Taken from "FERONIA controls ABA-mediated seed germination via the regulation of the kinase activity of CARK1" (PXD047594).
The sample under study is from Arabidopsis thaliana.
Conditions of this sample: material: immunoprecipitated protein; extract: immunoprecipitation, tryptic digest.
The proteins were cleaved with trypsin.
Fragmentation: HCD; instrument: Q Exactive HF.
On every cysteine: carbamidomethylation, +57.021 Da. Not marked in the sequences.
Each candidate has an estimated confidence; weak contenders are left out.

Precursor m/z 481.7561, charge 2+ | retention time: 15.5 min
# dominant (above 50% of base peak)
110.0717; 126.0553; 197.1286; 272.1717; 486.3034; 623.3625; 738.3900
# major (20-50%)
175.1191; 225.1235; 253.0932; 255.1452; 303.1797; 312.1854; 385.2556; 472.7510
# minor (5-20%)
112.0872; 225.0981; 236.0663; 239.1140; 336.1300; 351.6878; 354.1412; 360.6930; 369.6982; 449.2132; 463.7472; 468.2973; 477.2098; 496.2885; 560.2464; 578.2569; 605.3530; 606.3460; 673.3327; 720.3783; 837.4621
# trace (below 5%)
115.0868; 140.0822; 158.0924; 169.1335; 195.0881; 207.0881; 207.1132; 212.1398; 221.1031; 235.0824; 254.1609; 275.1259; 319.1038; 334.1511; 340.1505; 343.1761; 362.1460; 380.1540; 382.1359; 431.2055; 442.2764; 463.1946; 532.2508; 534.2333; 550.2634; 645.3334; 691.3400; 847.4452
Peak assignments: no assignments
Assignment: unassigned
Precursor neutral mass: 961.498 Da